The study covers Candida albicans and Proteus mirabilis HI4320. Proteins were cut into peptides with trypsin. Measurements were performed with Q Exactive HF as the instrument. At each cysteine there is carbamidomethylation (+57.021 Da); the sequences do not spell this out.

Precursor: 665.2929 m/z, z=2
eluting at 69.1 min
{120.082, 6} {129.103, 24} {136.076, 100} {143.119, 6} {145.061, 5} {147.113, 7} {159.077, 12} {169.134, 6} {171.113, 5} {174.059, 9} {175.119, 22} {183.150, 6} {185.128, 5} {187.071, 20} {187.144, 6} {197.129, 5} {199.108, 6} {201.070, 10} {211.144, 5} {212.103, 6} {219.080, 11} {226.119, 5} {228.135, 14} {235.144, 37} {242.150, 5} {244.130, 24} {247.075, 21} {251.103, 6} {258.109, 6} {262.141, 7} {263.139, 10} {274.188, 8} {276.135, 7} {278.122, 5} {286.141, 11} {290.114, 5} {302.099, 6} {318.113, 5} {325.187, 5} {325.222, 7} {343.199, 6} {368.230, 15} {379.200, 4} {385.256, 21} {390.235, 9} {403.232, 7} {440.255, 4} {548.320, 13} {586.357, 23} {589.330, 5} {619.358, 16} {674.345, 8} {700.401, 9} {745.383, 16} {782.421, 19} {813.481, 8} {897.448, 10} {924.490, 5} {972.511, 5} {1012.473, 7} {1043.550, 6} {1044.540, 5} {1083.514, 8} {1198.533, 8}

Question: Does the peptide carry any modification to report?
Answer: No, nothing to report.

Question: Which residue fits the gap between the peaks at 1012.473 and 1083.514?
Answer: It works out to 71.041, which fits alanine (A) (residue mass 71.037).

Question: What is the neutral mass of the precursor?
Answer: The neutral mass is 1328.571 Da, from (m/z − 1.00728) × 2.

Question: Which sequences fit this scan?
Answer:
1. MDADDYAYPIR	confident, 99%

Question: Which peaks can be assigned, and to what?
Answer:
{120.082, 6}[none] {129.103, 24}[none] {136.076, 100}[immonium Y] {143.119, 6}[none] {145.061, 5}[none] {147.113, 7}[none] {159.077, 12}[none] {169.134, 6}[none] {171.113, 5}[none] {174.059, 9}[none] {175.119, 22}[y1] {183.150, 6}[none] {185.128, 5}[none] {187.071, 20}[none] {187.144, 6}[none] {197.129, 5}[none] {199.108, 6}[none] {201.070, 10}[none] {211.144, 5}[none] {212.103, 6}[none] {219.080, 11}[a2] {226.119, 5}[none] {228.135, 14}[none] {235.144, 37}[none] {242.150, 5}[none] {244.130, 24}[none] {247.075, 21}[b2] {251.103, 6}[none] {258.109, 6}[none] {262.141, 7}[none] {263.139, 10}[none] {274.188, 8}[none] {276.135, 7}[none] {278.122, 5}[none] {286.141, 11}[none] {290.114, 5}[a3] {302.099, 6}[DAD internal] {318.113, 5}[b3] {325.187, 5}[none] {325.222, 7}[none] {343.199, 6}[none] {368.230, 15}[y3-17] {379.200, 4}[none] {385.256, 21}[y3] {390.235, 9}[none] {403.232, 7}[none] {440.255, 4}[none] {548.320, 13}[y4] {586.357, 23}[none] {589.330, 5}[none] {619.358, 16}[y5] {674.345, 8}[none] {700.401, 9}[none] {745.383, 16}[none] {782.421, 19}[y6] {813.481, 8}[none] {897.448, 10}[y7] {924.490, 5}[none] {972.511, 5}[none] {1012.473, 7}[y8] {1043.550, 6}[none] {1044.540, 5}[none] {1083.514, 8}[y9] {1198.533, 8}[y10]
Likely interfering peptide: DAVANIAGVDEVR, 2+, precursor 664.84. Ions: b2 187.071, y2 274.188, b3 286.141, y3 403.232, y6 674.345, y7 745.383, y9 972.511, y10 1043.550